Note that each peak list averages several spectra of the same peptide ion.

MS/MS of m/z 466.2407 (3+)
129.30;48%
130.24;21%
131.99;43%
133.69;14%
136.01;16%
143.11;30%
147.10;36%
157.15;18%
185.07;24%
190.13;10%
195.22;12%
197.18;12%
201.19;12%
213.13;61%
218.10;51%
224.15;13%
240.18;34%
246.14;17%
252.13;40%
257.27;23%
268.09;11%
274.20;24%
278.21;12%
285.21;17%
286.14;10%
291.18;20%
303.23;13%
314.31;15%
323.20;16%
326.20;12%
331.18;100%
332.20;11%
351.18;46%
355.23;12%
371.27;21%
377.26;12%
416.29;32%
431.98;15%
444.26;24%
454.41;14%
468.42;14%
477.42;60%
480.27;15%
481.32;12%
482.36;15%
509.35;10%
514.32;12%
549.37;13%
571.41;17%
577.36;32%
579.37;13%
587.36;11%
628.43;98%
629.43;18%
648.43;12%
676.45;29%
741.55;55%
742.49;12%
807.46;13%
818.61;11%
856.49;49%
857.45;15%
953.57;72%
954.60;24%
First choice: LC[Carbamidomethyl]GLPDIGGHVMK
Confidence in the match: 0.99
Formula: C60H101N17O17S2; Matched intensity: 43%; Bond coverage: 11 of 12; Order taken from the database: L1-C2
Fragment annotation:
147.10	y1
278.21	y2
377.26	y3
514.32	y4
571.41	y5
628.43	y6
741.55	y7
371.27	y7(2+)
856.49	y8
953.57	y9
477.42	y9(2+)
274.20	b2
331.18	b3
444.26	b4
246.14	a2
303.23	a3
629.43	y6+i
742.49	y7+i
857.45	y8+i
954.60	y9+i

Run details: Taxonomy: Zea mays. Ion dissociation was performed by HCD. MS2 resolution: low (0.5 m/z tolerance).